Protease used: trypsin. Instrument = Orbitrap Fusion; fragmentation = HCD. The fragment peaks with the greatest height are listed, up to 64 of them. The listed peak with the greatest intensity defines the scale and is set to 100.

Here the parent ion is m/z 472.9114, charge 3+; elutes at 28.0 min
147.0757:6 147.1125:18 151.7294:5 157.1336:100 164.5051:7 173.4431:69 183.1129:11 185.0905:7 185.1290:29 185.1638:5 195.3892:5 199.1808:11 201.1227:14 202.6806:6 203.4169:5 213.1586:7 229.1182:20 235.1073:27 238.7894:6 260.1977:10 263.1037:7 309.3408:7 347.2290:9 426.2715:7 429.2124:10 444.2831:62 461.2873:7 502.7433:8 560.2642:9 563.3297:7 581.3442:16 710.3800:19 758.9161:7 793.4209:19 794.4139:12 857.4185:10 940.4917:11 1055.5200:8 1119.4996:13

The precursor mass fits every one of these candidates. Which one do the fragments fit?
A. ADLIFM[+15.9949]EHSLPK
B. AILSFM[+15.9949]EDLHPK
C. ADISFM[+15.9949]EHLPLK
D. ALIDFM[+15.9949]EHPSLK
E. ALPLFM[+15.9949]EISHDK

ALIDFM[+15.9949]EHPSLK, option D. Matched b and y ions: 7 for A, 4 for B, 2 for C, 12 for D and 2 for E.

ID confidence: 99%
Interpreted peaks: 147.1125 = y1, 157.1336 = a2, 183.1129 = internal SL-H2O, 185.0905 = internal PS, 185.1290 = b2, 201.1227 = internal SL, 229.1182 = internal ID, 235.1073 = internal DF-CO, 260.1977 = y2, 263.1037 = internal DF, 347.2290 = y3, 426.2715 = y4-H2O, 429.2124 = y7++, 444.2831 = y4, 502.7433 = y8++, 560.2642 = y9++, 563.3297 = y5-H2O, 581.3442 = y5, 710.3800 = y6, 793.4209 = y7-CH4SO, 857.4185 = y7, 940.4917 = y8-CH4SO, 1055.5200 = y9-CH4SO, 1119.4996 = y9